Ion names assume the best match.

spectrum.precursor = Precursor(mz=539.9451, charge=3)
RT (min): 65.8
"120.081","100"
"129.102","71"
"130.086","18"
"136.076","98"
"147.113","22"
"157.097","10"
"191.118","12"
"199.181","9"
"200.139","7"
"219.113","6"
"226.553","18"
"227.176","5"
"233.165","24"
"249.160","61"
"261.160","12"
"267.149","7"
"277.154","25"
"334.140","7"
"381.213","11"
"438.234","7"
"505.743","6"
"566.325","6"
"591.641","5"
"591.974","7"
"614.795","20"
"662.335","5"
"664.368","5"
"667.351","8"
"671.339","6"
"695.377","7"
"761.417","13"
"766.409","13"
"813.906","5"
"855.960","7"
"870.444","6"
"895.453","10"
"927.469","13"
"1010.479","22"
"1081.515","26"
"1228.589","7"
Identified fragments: [(120.081, "imm(F)"), (129.102, "y1-H2O"), (130.086, "y1-NH3"), (136.076, "imm(Y)"), (147.113, "y1"), (191.118, "int FA-CO"), (199.181, "int LI-CO"), (219.113, "int FA"), (227.176, "int LI"), (233.165, "int IF-CO"), (249.160, "a2"), (261.160, "int IF"), (277.154, "b2"), (334.140, "int FAD"), (438.234, "y4"), (505.743, "y9++"), (566.325, "y5"), (614.795, "y11++"), (662.335, "y12-H2O++"), (671.339, "y12++"), (695.377, "y6"), (766.409, "y7"), (895.453, "y8"), (1010.479, "y9"), (1081.515, "y10"), (1228.589, "y11")]
Peptide candidates:
1. YLIFADEAEKSGFK (secure, 99%)
Modified residues: none
Elemental formula: C76H112N16O23
Calculated monoisotopic mass: 1616.8086 Da
Mass error: +3.0 ppm
From protein: Rubrerythrin (Ferpe_0520, H9UAW5)
Organism: Fervidobacterium pennivorans
Observed mass: 1616.813 Da
Residues whose order the peaks leave open: Y1-L2, S11-F13

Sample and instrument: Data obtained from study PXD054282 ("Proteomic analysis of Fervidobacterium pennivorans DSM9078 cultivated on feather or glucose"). Species of origin: Fervidobacterium pennivorans DSM 9078. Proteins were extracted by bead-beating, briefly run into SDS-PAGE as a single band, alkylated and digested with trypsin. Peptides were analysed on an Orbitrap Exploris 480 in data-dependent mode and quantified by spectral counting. Conditions of this sample: strain: DSM 9078; genome: CP003260. Proteins were subjected to digestion with trypsin. The instrument used was Orbitrap Exploris 480.